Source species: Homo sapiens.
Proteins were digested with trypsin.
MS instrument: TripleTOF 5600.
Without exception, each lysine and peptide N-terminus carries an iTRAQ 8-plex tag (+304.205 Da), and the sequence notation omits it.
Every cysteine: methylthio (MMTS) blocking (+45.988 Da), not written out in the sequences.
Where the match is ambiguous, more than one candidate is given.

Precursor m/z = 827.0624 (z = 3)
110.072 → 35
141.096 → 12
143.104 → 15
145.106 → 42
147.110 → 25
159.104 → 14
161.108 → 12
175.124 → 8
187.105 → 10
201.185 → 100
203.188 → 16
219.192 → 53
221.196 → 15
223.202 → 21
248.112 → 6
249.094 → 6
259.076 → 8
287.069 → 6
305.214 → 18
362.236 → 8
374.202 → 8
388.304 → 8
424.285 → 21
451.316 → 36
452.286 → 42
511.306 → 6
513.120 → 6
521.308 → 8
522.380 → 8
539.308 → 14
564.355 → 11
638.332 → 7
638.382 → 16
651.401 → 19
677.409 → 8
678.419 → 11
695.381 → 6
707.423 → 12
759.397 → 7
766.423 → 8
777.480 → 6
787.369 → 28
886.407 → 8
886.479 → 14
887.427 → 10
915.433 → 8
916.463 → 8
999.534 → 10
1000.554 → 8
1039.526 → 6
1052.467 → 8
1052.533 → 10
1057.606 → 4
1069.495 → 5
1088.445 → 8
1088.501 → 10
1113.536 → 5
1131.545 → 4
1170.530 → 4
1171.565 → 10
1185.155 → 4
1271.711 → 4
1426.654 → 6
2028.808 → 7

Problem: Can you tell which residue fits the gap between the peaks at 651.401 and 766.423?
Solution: Spacing 115.022 -> aspartate (D), residue mass 115.027.

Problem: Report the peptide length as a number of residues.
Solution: 16 residues in total.

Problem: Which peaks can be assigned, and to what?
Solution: immonium H = 110.07 | intact tag = 305.21 | a1 = 424.29 | y1 = 451.32 | b1 = 452.29 | b2-H2O = 521.31 | b2 = 539.31 | b3 = 638.38 | y3 = 651.40 | y4 = 766.42 | b4 = 787.37 | y5 = 915.43 | b6 = 999.53 | y6 = 1052.47 | b8 = 1171.57

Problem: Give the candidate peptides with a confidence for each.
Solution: FSVCVLGDQQHCDEAK (99%)

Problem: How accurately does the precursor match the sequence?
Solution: The calculated m/z is 827.0614, so the error is +1.2 ppm.

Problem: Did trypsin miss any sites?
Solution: No site was missed.

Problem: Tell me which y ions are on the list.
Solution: y1, y3, y4, y5 and y6.

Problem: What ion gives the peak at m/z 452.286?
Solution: The ion at m/z 452.286 is b1, corresponding to the first residue (F), charge 1+.